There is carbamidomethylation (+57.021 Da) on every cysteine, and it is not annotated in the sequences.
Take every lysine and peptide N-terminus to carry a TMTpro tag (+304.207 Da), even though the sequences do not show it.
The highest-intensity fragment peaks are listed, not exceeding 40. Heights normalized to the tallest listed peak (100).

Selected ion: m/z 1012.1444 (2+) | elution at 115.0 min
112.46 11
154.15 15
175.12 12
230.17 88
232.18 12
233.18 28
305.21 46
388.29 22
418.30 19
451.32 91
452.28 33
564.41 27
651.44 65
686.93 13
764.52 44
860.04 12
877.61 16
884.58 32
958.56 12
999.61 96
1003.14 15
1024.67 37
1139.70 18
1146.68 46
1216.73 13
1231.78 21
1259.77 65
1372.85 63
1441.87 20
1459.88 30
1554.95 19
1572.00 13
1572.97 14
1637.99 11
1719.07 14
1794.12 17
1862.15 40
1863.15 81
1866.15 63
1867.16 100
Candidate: FKDFLLSLK, probability 0.99
Explained intensity: 59%; Protein: Kinectin (KTN1, Q86UP2); Protein positions: 284-292; Order taken from the database: none
Peak annotations: 451.32 [y1 +K] | 564.41 [y2 +L] | 651.44 [y3 +S] | 764.52 [y4 +L] | 877.61 [y5 +L] | 1024.67 [y6 +F] | 1139.70 [y7 +D] | 1572.00 [y8 +K] | 452.28 [b1 +F] | 884.58 [b2 +K] | 999.61 [b3 +D] | 1146.68 [b4 +F] | 1259.77 [b5 +L] | 1372.85 [b6 +L] | 686.93 [b6++] | 1459.88 [b7 +S] | 1572.97 [b8 +L] | 1441.87 [b7-H2O] | 1554.95 [b8-H2O] | 1231.78 [a5] | 1003.14 [parent-H2O++] | 305.21 [tag ion]

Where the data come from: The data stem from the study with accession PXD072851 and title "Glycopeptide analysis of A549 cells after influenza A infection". The sample: organism: Homo sapiens; influenza A virus; strain: A549; material: cells; fraction: F14. Cleavage enzyme: trypsin. Which fragmentation method? HCD.